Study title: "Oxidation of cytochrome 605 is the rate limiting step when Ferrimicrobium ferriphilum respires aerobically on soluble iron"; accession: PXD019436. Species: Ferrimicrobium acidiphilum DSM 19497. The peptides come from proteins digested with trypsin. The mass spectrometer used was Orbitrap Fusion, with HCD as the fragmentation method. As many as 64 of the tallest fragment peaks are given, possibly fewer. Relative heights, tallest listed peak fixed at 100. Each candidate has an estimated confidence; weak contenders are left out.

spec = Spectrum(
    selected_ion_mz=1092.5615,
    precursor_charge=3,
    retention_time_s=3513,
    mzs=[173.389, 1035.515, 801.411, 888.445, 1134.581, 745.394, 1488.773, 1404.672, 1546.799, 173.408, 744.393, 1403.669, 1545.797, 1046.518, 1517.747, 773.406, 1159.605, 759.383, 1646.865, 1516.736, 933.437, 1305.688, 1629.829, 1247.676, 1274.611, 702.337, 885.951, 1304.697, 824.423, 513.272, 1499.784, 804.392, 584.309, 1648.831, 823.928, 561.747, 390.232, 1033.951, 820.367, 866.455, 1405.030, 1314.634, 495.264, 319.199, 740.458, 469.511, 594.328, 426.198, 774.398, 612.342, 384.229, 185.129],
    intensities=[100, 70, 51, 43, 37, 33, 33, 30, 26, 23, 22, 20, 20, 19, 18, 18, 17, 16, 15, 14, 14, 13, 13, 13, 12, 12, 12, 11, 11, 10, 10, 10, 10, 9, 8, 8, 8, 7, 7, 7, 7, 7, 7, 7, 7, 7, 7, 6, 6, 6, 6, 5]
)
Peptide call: IAAQEAGYELLN[Deamidated]ELLTGPSGLVFSGPDAAATAK
Match confidence: 95%
Formula: C146H231N35O50
Calculated monoisotopic mass: 3274.6609 Da
Explained intensity: 66%
Bonds covered: 23 of 32
Source protein: Large ribosomal subunit protein uL10 (rplJ, A0A0D8FWM3)
Protein positions: 63-95
Measured neutral mass: 3274.663 Da
Fragment matches:
185.129 b2
319.199 y3
384.229 b4
390.232 y4
426.198 int PDAAA
495.264 b5-H2O
513.272 b5
584.309 b6
744.393 y8
773.406 y17 2+
801.411 y9
804.392 b8
823.928 y18 2+
824.423 y18 2+ isotope
888.445 y10
933.437 b9
1035.515 y11
1046.518 b10
1134.581 y12
1159.605 b11
1247.676 y13
1274.611 b12
1304.697 y14
1403.669 b13
1404.672 b13 isotope
1488.773 y16
1516.736 b14
1517.747 b14 isotope
1545.797 y17
1546.799 y17 isotope
1629.829 b15
1646.865 y18